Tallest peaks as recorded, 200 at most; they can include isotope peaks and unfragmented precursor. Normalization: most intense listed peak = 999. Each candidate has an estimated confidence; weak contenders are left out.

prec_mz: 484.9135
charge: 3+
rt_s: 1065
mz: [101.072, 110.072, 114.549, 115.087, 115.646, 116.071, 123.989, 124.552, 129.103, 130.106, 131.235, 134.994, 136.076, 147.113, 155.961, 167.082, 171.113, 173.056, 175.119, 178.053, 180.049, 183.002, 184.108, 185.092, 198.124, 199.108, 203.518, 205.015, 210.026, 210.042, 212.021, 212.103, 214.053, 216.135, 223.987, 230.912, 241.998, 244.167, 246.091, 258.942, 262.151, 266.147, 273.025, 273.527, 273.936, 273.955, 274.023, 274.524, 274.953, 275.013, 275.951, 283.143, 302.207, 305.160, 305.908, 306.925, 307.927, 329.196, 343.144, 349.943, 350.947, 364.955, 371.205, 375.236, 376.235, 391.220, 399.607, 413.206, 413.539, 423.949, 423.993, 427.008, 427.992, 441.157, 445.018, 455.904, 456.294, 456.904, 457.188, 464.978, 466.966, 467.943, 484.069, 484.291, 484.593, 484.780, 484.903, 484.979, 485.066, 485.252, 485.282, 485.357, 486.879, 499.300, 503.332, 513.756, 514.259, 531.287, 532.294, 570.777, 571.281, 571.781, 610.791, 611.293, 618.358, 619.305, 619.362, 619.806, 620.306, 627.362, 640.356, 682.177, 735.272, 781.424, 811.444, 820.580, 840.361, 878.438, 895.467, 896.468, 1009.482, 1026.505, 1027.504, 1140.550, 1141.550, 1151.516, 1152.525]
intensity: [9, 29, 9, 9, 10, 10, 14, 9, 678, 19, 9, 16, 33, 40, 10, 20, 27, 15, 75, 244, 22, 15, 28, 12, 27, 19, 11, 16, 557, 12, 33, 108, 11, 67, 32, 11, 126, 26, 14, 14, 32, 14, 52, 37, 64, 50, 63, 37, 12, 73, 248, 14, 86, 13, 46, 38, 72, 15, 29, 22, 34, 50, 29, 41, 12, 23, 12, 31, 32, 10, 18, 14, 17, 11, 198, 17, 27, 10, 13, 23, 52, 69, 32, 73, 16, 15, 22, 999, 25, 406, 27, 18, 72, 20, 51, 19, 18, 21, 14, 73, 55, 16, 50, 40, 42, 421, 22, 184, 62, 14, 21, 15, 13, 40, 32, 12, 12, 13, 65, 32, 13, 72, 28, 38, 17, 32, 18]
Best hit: SKPNMNYDKLSR 99%
PTMs: none
Chemical formula: C61H101N19O20S
Backbone bonds with an ion: 11 of 11
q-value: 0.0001
Observed mass: 1451.719 Da
Residues the ladder does not order: none
Annotated peaks: imm(Y) at 136.076 | y1 at 175.119 | b2-H2O at 198.124 | b2-NH3 at 199.108 | b2 at 216.135 | y2 at 262.151 | internal PNM at 343.144 | y3 at 375.236 | y10+++ at 413.206 | y10+++ isotope at 413.539 | y11+++ at 455.904 | internal PNMN at 457.188 | y4 at 503.332 | y8++ at 513.756 | y8++ isotope at 514.259 | y9++ at 570.777 | y9++ isotope at 571.281 | y9++ 2nd isotope at 571.781 | y10-NH3++ at 610.791 | y10-NH3++ isotope at 611.293 | y5 at 618.358 | y10++ at 619.305 | y5 isotope at 619.362 | y10++ isotope at 619.806 | y10++ 2nd isotope at 620.306 | y6 at 781.424 | y7-NH3 at 878.438 | y7 at 895.467 | y7 isotope at 896.468 | y8-NH3 at 1009.482 | y8 at 1026.505 | y8 isotope at 1027.504 | y9 at 1140.550 | y9 isotope at 1141.550

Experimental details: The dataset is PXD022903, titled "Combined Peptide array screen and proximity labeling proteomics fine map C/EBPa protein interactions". Species of origin: Homo sapiens. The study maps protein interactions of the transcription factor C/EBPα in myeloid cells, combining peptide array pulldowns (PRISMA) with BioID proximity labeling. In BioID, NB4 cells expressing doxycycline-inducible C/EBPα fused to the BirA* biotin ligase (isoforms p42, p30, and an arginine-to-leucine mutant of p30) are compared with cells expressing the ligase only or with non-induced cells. Protease used: trypsin. Which fragmentation method? HCD.